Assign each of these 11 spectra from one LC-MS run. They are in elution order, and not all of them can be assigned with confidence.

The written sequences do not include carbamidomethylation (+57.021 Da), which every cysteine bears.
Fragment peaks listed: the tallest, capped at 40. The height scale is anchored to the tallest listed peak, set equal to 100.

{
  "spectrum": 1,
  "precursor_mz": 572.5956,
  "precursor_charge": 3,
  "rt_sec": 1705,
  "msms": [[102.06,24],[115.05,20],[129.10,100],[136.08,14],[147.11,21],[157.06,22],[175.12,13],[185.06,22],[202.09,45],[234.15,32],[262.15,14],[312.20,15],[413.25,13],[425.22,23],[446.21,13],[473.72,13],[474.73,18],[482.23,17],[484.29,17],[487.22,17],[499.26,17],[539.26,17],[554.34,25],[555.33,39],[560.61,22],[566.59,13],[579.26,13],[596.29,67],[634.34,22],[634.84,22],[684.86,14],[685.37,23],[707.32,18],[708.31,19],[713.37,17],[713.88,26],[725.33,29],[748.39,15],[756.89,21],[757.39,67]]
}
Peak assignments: no assignments
Assignment: unidentified

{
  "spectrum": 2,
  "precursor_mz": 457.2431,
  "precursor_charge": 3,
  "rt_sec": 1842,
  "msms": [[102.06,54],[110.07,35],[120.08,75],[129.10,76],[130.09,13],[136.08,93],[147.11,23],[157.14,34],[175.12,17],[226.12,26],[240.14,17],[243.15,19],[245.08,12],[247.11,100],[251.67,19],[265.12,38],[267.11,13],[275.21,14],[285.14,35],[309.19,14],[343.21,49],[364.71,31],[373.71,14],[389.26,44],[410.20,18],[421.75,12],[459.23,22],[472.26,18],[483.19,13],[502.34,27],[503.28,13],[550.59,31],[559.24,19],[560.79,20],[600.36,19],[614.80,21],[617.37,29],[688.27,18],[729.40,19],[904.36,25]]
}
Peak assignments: no assignments
Assignment: no peptide assigned

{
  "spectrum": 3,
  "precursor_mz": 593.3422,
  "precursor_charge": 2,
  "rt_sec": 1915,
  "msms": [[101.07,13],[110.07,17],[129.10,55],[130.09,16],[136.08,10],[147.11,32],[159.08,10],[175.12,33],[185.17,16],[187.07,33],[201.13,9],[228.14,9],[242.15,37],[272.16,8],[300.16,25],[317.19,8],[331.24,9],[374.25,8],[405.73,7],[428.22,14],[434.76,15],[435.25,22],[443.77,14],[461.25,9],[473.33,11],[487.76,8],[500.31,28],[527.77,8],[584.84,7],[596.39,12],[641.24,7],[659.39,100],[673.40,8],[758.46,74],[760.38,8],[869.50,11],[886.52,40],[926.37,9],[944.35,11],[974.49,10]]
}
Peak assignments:
- 175.12: y1
- 374.25: y3
- 473.33: y4
- 659.39: y6
- 758.46: y7
- 886.52: y8
- 443.77: y8++
- 500.31: y9++
- 187.07: b2
- 300.16: b3
- 428.22: b4
- 869.50: y8-NH3
- 434.76: y8-H2O++
- 435.25: y8-NH3++
- 159.08: a2
- 272.16: a3
- 228.14: int QV
- 242.15: int IQ
- 101.07: Imm-Q
Assignment: GEIQVGEVAKR (99%)
Modified residues: none
Molecular formula: C50H88N16O17
Calculated mass: 1184.6513 Da
Cleavages seen: 7 of 10

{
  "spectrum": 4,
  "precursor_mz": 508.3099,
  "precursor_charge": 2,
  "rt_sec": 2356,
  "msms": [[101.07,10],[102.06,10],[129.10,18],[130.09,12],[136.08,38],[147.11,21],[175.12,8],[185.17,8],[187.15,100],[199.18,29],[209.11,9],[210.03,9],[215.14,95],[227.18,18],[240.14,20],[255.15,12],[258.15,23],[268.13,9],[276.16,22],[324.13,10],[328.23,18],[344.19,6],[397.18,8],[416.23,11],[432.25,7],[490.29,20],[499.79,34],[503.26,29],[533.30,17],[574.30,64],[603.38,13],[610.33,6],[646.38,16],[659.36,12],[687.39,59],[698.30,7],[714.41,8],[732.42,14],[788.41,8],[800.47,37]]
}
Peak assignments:
- 175.12: y1
- 416.23: y4
- 503.26: y5
- 574.30: y6
- 687.39: y7
- 800.47: y8
- 215.14: b2
- 328.23: b3
- 255.15: y2-NH3
- 187.15: a2
- 199.18: int LI-CO
- 227.18: int LI
Assignment: TLILASGSPR at M+1 (99%)
Modified residues: none
Molecular formula: C44H79N13O14
Calculated mass: 1013.5869 Da
Cleavages seen: 6 of 9

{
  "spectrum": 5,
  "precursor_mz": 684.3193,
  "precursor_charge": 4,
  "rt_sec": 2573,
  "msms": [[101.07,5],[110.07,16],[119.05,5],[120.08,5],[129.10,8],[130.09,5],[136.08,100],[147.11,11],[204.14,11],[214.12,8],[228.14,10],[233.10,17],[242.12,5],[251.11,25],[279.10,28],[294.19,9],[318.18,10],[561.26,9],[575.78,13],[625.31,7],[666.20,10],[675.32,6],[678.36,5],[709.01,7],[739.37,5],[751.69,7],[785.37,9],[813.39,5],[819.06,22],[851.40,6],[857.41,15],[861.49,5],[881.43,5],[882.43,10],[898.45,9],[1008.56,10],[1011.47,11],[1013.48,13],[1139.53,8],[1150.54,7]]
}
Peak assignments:
- 147.11: y1
- 204.14: y2
- 318.18: y3
- 678.36: y6
- 898.45: y8
- 1013.48: y9
- 1150.54: y10
- 575.78: y10++
- 625.31: y11++
- 739.37: y13++
- 709.01: y19+++
- 751.69: y20+++
- 785.37: y21+++
- 819.06: y22+++
- 857.41: y23+++
- 279.10: b2
- 129.10: y1-H2O
- 130.09: y1-NH3
- 881.43: y8-NH3
- 251.11: a2
- 214.12: int NV
- 101.07: Imm-Q
- 110.07: Imm-H
- 120.08: Imm-F
- 136.08: Imm-Y
- 882.43: y8-NH3 M+1
Assignment: YDTTQGRFDGDVEVHDGYFNVNGK at M+1 (98%)
Modified residues: none
Molecular formula: C119H169N33O42
Calculated mass: 2732.2103 Da
Cleavages seen: 14 of 23
Source protein: Glyceraldehyde-3-phosphate dehydrogenase (gap, A0A2R7ZY66)
Protein positions: 47-70

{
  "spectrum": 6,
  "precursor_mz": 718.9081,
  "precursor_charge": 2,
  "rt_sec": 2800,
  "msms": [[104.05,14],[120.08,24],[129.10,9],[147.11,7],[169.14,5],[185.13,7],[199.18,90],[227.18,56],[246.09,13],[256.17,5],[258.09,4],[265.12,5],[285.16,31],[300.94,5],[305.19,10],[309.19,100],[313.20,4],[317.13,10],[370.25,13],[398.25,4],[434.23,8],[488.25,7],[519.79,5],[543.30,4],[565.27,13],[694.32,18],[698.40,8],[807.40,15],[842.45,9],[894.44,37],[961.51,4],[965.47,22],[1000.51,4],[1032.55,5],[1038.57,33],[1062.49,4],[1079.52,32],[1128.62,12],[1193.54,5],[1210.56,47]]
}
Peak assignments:
- 488.25: y4
- 698.40: y6
- 842.45: y8
- 1038.57: y10
- 519.79: y10++
- 285.16: b3
- 398.25: b4
- 370.25: a4
Assignment: IGNLPVGSPIPSER at M+1 (75%); else something else (25%)

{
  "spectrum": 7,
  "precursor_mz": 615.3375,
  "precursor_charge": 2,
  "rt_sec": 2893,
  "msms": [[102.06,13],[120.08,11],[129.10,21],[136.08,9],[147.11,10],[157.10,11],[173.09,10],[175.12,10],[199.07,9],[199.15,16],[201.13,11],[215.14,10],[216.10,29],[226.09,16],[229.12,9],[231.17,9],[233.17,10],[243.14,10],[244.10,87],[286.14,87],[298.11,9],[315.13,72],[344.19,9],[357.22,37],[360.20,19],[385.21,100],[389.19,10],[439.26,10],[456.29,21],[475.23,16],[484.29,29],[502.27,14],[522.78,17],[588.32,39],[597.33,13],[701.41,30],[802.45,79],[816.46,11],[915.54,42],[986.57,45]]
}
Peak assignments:
- 175.12: y1
- 360.20: y3
- 475.23: y4
- 588.32: y5
- 701.41: y6
- 802.45: y7
- 915.54: y8
- 986.57: y9
- 244.10: b2
- 315.13: b3
- 226.09: b2-H2O
- 298.11: b3-NH3
- 216.10: a2
- 201.13: int LN[+0.9840]-CO
- 215.14: int LT
- 229.12: int LN[+0.9840]
- 102.06: Imm-E
Assignment: NEALTILN[+0.9840]NAR (98%)
Modified residues: deamidation on N8
Molecular formula: C51H88N16O19
Calculated mass: 1228.6412 Da
Cleavages seen: 8 of 10
Source protein: ATP synthase subunit b (atpF, A0A4R9CM30)
Protein positions: 78-88

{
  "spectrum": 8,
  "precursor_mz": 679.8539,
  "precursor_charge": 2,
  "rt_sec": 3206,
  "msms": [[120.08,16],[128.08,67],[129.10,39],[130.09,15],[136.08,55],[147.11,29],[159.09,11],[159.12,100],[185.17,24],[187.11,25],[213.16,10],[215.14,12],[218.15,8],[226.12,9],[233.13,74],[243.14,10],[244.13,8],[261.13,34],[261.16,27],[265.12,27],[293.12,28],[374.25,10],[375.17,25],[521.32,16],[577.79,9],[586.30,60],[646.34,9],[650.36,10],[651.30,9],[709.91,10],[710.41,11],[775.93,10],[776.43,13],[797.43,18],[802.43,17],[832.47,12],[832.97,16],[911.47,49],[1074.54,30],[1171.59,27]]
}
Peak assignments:
- 147.11: y1
- 261.16: y2
- 374.25: y3
- 521.32: y4
- 650.36: y5
- 797.43: y6
- 911.47: y7
- 1074.54: y8
- 1171.59: y9
- 586.30: y9++
- 187.11: b2
- 129.10: y1-H2O
- 130.09: y1-NH3
- 244.13: y2-NH3
- 577.79: y9-NH3++
- 159.12: a2
- 233.13: int PY-CO
- 261.13: int PY
- 375.17: int PYN
- 120.08: Imm-F
- 136.08: Imm-Y
Assignment: SVPYNFEFLNK at M+1 (99%)
Modified residues: none
Molecular formula: C65H92N14O18
Calculated mass: 1356.6714 Da
Cleavages seen: 9 of 10

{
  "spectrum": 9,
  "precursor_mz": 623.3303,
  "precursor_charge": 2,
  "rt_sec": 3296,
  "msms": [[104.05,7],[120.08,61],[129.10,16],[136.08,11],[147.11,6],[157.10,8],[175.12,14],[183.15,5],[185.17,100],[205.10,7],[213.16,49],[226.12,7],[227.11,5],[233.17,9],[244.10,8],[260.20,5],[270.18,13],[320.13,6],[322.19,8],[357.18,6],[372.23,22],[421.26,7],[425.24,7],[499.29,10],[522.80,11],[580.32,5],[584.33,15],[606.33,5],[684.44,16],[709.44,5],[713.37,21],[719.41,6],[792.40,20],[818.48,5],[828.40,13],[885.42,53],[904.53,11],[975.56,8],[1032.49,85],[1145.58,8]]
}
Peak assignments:
- 175.12: y1
- 322.19: y2
- 421.26: y3
- 584.33: y4
- 713.37: y5
- 828.40: y6
- 885.42: y7
- 1032.49: y8
- 1145.58: y9
- 213.16: b2
- 185.17: a2
- 205.10: int FG
- 320.13: int FGD
- 120.08: Imm-F
- 136.08: Imm-Y
Assignment: VLFGDEYVFR at M+1 (99%)
Modified residues: none
Molecular formula: C60H85N13O16
Calculated mass: 1243.6237 Da
Cleavages seen: 9 of 9
Source protein: DNA polymerase III PolC-type (polC, A0AAW8RE42)
Protein positions: 992-1001

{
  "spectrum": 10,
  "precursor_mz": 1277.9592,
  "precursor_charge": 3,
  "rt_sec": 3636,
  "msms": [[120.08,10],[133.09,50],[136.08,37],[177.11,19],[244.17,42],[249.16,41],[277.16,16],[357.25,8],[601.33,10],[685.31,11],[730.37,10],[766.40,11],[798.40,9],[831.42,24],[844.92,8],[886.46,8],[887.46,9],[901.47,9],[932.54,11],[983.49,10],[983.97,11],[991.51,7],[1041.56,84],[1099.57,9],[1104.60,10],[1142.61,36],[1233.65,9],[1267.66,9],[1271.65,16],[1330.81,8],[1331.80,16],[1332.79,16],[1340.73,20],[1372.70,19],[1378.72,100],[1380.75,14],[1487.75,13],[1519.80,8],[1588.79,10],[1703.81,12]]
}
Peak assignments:
- 244.17: y2
- 357.25: y3
- 601.33: y5
- 730.37: y6
- 831.42: y7
- 1041.56: y9
- 1142.61: y10
- 1271.65: y11
- 1372.70: y12
- 1588.79: y14
- 1703.81: y15
- 277.16: b2
- 886.46: b7
- 1099.57: b10
- 1267.66: b12
- 1380.75: b13
- 249.16: a2
- 685.31: int PITEED
- 120.08: Imm-F
- 136.08: Imm-Y
- 887.46: b7 M+1
Assignment: LYPDIHFGVGPAIESGFYYDTDTETPITEEDLPK at M+2 (90%)
Modified residues: none
Molecular formula: C176H253N37O59
Calculated mass: 3828.7934 Da
Cleavages seen: 16 of 33
Source protein: Threonine--tRNA ligase (thrS, A0A2R7ZZW9)
Protein positions: 88-121

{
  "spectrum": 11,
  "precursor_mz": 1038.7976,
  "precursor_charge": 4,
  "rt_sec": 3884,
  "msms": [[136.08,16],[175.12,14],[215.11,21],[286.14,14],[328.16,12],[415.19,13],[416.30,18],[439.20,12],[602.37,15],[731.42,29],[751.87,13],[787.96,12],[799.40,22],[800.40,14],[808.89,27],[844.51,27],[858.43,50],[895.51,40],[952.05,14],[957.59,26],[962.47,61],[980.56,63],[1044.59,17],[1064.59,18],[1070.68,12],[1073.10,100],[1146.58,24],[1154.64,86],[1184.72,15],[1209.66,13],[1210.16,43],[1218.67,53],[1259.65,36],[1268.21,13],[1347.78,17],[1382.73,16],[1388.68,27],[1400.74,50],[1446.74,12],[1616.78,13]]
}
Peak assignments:
- 175.12: y1
- 416.30: y3
- 602.37: y5
- 731.42: y6
- 844.51: y7
- 957.59: y8
- 1070.68: y9
- 1184.72: y10
- 1347.78: y11
- 787.96: y13++
- 895.51: y15++
- 952.05: y16++
- 980.56: y17++
- 1044.59: y18++
- 1073.10: y19++
- 1154.64: y20++
- 1218.67: y21++
- 1268.21: y22++
- 215.11: b2
- 286.14: b3
- 415.19: b4
- 799.40: b7
- 962.47: b8
- 1259.65: b11
- 1388.68: b12
- 751.87: b14++
- 1616.78: b15
- 808.89: b15++
- 858.43: b16++
- 1064.59: y19-NH3++
- 1209.66: y21-H2O++
- 1210.16: y21-NH3++
- 136.08: Imm-Y
Assignment: VDAELDRYPSIEGGNVQYGQGLSQNLYNLLIEADKIR at M+1 (99%)
Modified residues: none
Molecular formula: C182H288N50O61
Calculated mass: 4150.0971 Da
Cleavages seen: 26 of 36
Source protein: Chaperone protein ClpB (clpB, A0A5F0MCG8)
Protein positions: 63-99

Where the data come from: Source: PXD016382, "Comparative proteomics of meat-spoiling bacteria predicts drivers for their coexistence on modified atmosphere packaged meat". Recorded for this sample: material: bacterial cells; medium: meat simulation medium; time: exponential growth phase. Proteins were subjected to digestion with trypsin. Instrument and fragmentation method: Q Exactive HF-X, HCD.